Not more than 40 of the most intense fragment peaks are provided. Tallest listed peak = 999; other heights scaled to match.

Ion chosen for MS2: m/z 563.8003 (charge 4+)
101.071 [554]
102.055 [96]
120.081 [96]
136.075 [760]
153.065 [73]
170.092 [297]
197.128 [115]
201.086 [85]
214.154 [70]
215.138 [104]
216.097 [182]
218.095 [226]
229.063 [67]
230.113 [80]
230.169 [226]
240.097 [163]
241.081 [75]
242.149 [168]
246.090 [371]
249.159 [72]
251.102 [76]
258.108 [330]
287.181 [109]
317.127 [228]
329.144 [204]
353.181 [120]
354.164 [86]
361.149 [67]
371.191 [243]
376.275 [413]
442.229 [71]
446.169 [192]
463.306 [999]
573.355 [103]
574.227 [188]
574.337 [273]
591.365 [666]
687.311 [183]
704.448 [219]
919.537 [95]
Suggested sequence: NMAEQIIQEIYSQIQSK[TMT6plex] [0.99]
Mods: a TMT 6/10/11-plex tag on K17; Calculated monoisotopic mass: 2251.1721 Da; Bond coverage: 10 of 16; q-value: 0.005; Source protein: Transketolase (TKT, P29401); Protein positions: 265-281
Fragment ions:
- 463.306: y2
- 136.075: immonium Y
- 591.365: y3
- 101.071: immonium Q
- 376.275: y1
- 246.090: b2
- 258.108: EQ internal
- 574.337: y3-NH3
- 371.191: EQI internal
- 317.127: b3
- 218.095: a2
- 230.169: whole tag
- 704.448: y4
- 329.144: AEQ internal
- 446.169: b4
- 574.227: b5
- 687.311: b6
- 216.097: SQ internal
- 242.149: QI internal
- 240.097: EQ-H2O internal
- 353.181: EQI-H2O internal
- 287.181: y3-H2O++
- 573.355: y3-H2O
- 102.055: immonium E
- 919.537: y6
- 201.086: AE internal
- 230.113: EQ-CO internal
- 251.102: YS internal
- 442.229: AEQI internal
- 214.154: QI-CO internal
- 229.063: b2-NH3

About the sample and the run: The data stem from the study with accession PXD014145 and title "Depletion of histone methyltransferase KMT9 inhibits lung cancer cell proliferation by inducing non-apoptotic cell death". The origin of the sample is Homo sapiens. The study asks what the histone methyltransferase KMT9 does in lung cancer cells. A549 lung adenocarcinoma cells were transfected with control siRNA or siRNA against KMT9alpha (4 replicates each), and proteomes were compared by TMT multiplexing alongside RNA-Seq and functional assays. Conditions of this sample: strain: A549; material: cells; time: 3 days after transfection; medium: DMEM with 10% fetal calf serum; mixed conditions: siControl and siKMT9alpha knock-down, 4 replicates each. The peptides result from digestion with trypsin. Mass spectrometer: Q Exactive. Fragmentation method: HCD.